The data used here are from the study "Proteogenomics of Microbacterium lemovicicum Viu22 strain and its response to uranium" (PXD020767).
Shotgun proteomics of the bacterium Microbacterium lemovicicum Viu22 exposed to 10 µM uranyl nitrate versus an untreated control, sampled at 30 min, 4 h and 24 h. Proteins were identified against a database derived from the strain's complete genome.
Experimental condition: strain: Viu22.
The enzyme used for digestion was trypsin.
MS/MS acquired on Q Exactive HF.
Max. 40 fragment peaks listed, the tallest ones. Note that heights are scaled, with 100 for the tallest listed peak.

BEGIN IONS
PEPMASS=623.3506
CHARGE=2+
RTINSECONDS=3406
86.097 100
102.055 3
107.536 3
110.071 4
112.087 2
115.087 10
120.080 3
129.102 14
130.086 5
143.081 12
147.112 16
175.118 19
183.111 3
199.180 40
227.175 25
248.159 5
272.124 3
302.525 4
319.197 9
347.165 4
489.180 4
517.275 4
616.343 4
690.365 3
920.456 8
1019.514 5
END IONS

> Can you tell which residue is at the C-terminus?
Lysine, symbol K.

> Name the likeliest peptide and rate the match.
* ILVTEEEITAK, 99%

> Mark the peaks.
mz,ion
86.097,imm L/I
199.180,a2+
227.175,b2+
147.112,y1+
129.102,y1-H2O+
319.197,y3+
920.456,y8+
130.086,y1-NH3+
1019.514,y9+
489.180,int. TEEE
690.365,y6+
102.055,imm E

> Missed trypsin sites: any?
It has none.

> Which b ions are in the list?
b2.

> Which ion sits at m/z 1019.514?
Ion y9+ is the peak at m/z 1019.514: the last 9 residues (VTEEEITAK), charge 1+.

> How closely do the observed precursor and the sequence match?
Theoretical m/z 623.3505; mass error +0.2 ppm.